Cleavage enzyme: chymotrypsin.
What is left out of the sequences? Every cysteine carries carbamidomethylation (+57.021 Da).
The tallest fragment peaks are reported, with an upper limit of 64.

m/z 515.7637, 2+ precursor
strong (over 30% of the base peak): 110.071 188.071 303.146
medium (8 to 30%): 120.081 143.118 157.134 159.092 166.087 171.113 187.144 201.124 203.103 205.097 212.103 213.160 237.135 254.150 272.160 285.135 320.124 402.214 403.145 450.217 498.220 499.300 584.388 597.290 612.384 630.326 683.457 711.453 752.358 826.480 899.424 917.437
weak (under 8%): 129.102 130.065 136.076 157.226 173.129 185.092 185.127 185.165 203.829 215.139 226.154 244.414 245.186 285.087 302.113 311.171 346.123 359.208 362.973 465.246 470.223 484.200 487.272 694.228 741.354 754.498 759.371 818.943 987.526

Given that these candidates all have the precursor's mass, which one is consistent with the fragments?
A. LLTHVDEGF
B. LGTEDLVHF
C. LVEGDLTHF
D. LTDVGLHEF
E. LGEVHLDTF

LGTEDLVHF, choice B.

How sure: 99%
Peaks accounted for:
166.087  y1 +F
303.146  y2 +H
402.214  y3 +V
630.326  y5 +DL
759.371  y6 +E
917.437  y8 +GT
171.113  b2 +LG
272.160  b3 +T
285.135  y2-H2O
741.354  y6-H2O
899.424  y8-H2O
450.217  y8-H2O^2+
254.150  b3-H2O
498.220  b5-H2O
143.118  a2
346.123  TED internal
403.145  GTED internal
465.246  DLVH internal
110.071  immonium H
120.081  immonium F